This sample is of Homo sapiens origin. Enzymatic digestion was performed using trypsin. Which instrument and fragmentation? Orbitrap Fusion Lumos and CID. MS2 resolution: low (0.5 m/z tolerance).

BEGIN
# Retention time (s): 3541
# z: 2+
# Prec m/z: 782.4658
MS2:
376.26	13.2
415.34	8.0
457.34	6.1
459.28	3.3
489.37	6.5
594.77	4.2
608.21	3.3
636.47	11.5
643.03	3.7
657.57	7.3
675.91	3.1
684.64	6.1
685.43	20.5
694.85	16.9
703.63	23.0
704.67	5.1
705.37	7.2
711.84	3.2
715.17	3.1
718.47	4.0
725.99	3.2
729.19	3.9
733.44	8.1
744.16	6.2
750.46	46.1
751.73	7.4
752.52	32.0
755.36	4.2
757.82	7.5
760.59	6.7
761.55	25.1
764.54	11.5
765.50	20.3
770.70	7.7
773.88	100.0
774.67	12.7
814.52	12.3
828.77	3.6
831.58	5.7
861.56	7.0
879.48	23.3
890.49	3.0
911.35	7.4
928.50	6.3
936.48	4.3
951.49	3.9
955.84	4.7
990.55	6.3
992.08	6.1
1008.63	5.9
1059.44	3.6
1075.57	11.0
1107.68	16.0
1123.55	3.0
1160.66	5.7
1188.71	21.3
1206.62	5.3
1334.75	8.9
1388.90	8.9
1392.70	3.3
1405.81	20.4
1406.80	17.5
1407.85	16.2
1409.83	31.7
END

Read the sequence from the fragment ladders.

For the precursor at m/z 782.4658 in charge state 2+, the neutral mass is 1562.917 Da.

With water plus a proton (19.018) as the starting point, the y ladder from the C-terminus reads:
y1 376.26: +357.24 = K(+229.16)
y2 489.37: +113.11 = L/I
y3 636.47: +147.10 = F
y4 750.46: +113.99 = N
y5 879.48: +129.02 = E
y6 1008.63: +129.15 = E
y7 1107.68: +99.05 = V
How far from the last y ion to MH+? 456.24 = a gap, perhaps A + R, or L/I + N, or Q + V, after taking off the terminal +229.16

b-ion series, N-terminus onward, starting at 1.007 (a proton):
b2 457.34: +456.33 = a gap, perhaps A + R, or L/I + N, or Q + V, after taking off the terminal +229.16
b4 685.43: +228.09 = a gap, perhaps D + L/I, or E + V, or M + P, or N + N
b5 814.52: +129.09 = E
b6 928.50: +113.98 = N
b7 1075.57: +147.07 = F
b8 1188.71: +113.14 = L/I
From the final b ion to the full peptide (MH+, water subtracted): 357.20 = K(+229.16)

These steps get as far as (456.33 Da)VEENFLK(tmt), leaving the gaps open. Each L may be isoleucine.

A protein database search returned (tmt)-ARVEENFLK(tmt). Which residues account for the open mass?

(tmt)-AR weighs 456.301, for the gap of 456.33.
Whole peptide: calculated 1562.919 Da, measured 1562.917.

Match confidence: high
Peak assignments:
376.26	y1
457.34	b2
489.37	y2
636.47	y3
685.43	b4
733.44	y4-NH3
750.46	y4
773.88	precursor-H2O^2
814.52	b5
861.56	y5-H2O
879.48	y5
928.50	b6
990.55	y6-H2O
1008.63	y6
1075.57	b7
1107.68	y7
1160.66	a8
1188.71	b8